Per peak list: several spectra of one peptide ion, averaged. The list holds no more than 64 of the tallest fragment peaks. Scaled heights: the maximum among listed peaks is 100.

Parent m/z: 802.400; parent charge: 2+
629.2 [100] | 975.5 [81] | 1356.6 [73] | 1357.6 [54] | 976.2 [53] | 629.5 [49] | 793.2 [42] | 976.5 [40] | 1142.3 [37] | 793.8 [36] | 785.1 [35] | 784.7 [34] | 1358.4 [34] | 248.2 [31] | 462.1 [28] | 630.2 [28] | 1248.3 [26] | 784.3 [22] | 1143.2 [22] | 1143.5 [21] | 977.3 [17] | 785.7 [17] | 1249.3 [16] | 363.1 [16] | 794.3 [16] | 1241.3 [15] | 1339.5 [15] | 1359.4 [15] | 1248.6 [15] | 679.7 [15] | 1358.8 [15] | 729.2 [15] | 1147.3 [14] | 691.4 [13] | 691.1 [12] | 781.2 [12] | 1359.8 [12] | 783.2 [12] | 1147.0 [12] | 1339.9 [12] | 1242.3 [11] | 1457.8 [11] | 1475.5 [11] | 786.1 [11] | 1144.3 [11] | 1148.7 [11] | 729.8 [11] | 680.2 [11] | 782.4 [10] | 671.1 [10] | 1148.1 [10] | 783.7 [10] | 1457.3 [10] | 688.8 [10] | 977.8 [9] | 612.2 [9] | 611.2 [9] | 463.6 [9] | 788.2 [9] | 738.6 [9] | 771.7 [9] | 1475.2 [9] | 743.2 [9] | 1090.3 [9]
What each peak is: 248.2 y2, 363.1 y3, 462.1 y4, 611.2 b6-H2O, 612.2 b6-NH3, 629.2 b6, 688.8 y13^2+, 691.4 y6, 738.6 y14^2+, 781.2 b8-H2O, 788.2 y7-NH3, 793.2 parent-H2O^2+, 975.5 y9, 1090.3 y10, 1142.3 b11, 1143.2 b11 M+1, 1147.3 y11, 1248.3 y12, 1339.5 b13-NH3, 1356.6 b13, 1357.6 b13 M+1, 1475.5 y14
Best hit: KVQTGDGINNDVDTK (0.99)
Calculated monoisotopic mass: 1602.7849 Da
Cleavages seen: 10 of 14
Protein: Uncharacterized protein YbgS (ybgS, P0AAV6)
Location: 106-120
Order not shown by the fragments: G7-N9, N10-D11, T14-K15

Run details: Sample species: Escherichia coli. Fragmentation type: CID. The fragment scans are low resolution (about ±0.5 m/z).